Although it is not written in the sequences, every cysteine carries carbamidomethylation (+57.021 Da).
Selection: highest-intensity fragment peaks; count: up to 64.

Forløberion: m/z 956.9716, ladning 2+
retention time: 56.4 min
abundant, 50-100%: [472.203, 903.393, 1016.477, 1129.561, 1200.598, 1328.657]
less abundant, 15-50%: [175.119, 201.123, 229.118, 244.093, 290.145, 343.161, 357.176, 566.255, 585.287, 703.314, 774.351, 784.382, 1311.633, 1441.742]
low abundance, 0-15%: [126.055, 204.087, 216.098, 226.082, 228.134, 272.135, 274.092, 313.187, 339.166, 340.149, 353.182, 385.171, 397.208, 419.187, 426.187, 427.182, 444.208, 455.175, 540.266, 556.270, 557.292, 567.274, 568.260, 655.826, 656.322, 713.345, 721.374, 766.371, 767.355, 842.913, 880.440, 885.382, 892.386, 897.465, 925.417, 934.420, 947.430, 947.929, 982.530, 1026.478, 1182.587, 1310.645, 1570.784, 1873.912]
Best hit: DLNELQALIEAHFEN(+0.98)R
Estimated probability: 99%
Lower-ranked matches: -
PTMs: deamidation on N15
Precursor mass error: -2.1 ppm
Backbone bonds with an ion: 14 of 15
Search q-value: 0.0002
Species: Homo sapiens
Annotated peaks:
* 175.119 = y1
* 290.145 = y2
* 419.187 = y3
* 566.255 = y4
* 703.314 = y5
* 774.351 = y6
* 903.393 = y7
* 1016.477 = y8
* 1129.561 = y9
* 1200.598 = y10
* 1328.657 = y11
* 1441.742 = y12
* 721.374 = y12^2
* 1570.784 = y13
* 842.913 = y14^2
* 229.118 = b2
* 343.161 = b3
* 472.203 = b4
* 585.287 = b5
* 713.345 = b6
* 784.382 = b7
* 897.465 = b8
* 272.135 = y2-H2O
* 885.382 = y7-H2O
* 1182.587 = y10-H2O
* 1310.645 = y11-H2O
* 1311.633 = y11-NH3
* 655.826 = y11-H2O^2
* 656.322 = y11-NH3^2
* 455.175 = b4-NH3
* 567.274 = b5-H2O
* 568.260 = b5-NH3
* 766.371 = b7-H2O
* 767.355 = b7-NH3
* 880.440 = b8-NH3
* 201.123 = a2
* 444.208 = a4
* 557.292 = a5
* 216.098 = internal NE-CO
* 226.082 = internal NE-H2O
* 228.134 = internal LN
* 244.093 = internal NE
* 313.187 = internal LQA
* 339.166 = internal LNE-H2O
* 357.176 = internal LNE

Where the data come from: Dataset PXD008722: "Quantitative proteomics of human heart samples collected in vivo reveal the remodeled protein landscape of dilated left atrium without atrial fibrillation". Sample species: Homo sapiens. The protease here was trypsin. Acquisition details: instrument Q Exactive, fragmentation HCD.